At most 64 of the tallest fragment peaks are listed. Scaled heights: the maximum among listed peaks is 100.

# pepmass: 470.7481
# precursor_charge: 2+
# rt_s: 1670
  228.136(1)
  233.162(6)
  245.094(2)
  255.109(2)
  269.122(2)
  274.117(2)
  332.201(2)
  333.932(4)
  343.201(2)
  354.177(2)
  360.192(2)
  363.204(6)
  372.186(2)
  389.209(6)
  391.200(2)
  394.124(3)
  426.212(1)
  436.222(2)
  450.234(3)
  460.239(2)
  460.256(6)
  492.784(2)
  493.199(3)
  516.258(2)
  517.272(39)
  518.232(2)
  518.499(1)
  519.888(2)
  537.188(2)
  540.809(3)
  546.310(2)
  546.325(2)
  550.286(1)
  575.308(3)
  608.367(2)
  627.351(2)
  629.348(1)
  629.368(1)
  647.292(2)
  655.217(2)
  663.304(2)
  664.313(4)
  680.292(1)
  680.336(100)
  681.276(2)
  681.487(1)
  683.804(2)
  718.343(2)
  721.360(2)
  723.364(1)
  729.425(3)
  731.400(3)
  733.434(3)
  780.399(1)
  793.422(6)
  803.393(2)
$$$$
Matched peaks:
y6: 680.336
y5: 517.272
a2: 233.162
y3: 389.209
y7: 793.422
y4: 460.256
y3-17: 372.186
int. YGAV: 391.200
y6-17: 663.304
int. GAV: 228.136
Leading candidate: FIYGAVDR - 99%
Chemical formula: C44H65N11O12; Share of listed intensity explained: 64%; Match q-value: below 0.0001; Organism: Caulobacter vibrioides; Observed mass: 939.482 Da; Order not shown by the fragments: V6-R8

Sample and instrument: Species: Caulobacter vibrioides NA1000. Sample details: strain: NA1000; material: whole cells. Enzyme used for proteolysis: trypsin. Measured on timsTOF Pro.